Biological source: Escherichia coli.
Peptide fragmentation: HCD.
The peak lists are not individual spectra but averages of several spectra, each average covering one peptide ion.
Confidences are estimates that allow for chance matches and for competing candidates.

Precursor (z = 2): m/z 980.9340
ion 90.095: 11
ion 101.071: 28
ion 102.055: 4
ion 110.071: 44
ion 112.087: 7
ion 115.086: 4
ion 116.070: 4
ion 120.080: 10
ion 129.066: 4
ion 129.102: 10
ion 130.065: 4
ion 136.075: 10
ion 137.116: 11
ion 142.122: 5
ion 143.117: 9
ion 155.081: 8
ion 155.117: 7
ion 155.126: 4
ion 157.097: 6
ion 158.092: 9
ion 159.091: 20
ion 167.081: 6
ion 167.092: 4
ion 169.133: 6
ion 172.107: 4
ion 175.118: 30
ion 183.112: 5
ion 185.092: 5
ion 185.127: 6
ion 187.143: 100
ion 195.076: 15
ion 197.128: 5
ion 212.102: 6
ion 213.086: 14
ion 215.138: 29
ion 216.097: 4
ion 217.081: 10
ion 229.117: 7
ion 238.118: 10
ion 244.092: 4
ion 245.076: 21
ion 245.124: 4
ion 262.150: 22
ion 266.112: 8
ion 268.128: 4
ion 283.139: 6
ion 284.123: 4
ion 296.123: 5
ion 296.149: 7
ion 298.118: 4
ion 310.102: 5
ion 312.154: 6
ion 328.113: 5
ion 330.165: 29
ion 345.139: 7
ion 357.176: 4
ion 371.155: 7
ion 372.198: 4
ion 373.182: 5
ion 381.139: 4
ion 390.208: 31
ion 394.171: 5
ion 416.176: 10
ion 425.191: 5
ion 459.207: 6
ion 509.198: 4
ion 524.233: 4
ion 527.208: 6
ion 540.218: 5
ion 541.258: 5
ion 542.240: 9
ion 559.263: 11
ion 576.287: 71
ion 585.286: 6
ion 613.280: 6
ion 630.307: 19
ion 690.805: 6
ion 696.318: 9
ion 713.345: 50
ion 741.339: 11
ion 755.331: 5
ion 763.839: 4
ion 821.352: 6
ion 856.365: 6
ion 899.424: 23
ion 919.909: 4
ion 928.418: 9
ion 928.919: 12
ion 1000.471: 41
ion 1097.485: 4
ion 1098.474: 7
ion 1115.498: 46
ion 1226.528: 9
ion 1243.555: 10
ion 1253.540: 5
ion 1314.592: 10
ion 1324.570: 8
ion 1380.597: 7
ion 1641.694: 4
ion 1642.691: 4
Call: TLDEM[Carbamidomethyl]AQDTWHWQSR
How sure: confident, 99%
Molecular formula: C84H121N25O28S
Monoisotopic mass: 1959.8534 Da
Matched intensity: 66%
Protein: UDP-glucose 4-epimerase (galE, P09147)
Taxon: Escherichia coli
Stretches of unproven order: T1-L2
Peak assignments: y1 (175.118), y2 (262.150), y3 (390.208), y4 (576.287), y5 (713.345), y6 (899.424), y7 (1000.471), y8 (1115.498), y9 (1243.555), y10 (1314.592), b2 (215.138), b3 (330.165), b4 (459.207), y1-NH3 (158.092), y2-NH3 (245.124), y3-H2O (372.198), y3-NH3 (373.182), y4-NH3 (559.263), y5-NH3 (696.318), y8-H2O (1097.485), y8-NH3 (1098.474), y9-NH3 (1226.528), y9-H2O(2+) (613.280), b2-H2O (197.128), b3-H2O (312.154), a2 (187.143), int(QS) (216.097), int(DT) (217.081), int(LD) (229.117), int(QD) (244.092), int(DE) (245.076), int(QDT) (345.139), int(AQDT) (416.176), int(TWH) (425.191), int(DTWH) (540.218), Imm-Q (101.071), Imm-E (102.055), Imm-H (110.071), Imm-R-NH3 (112.087), Imm-W (159.091)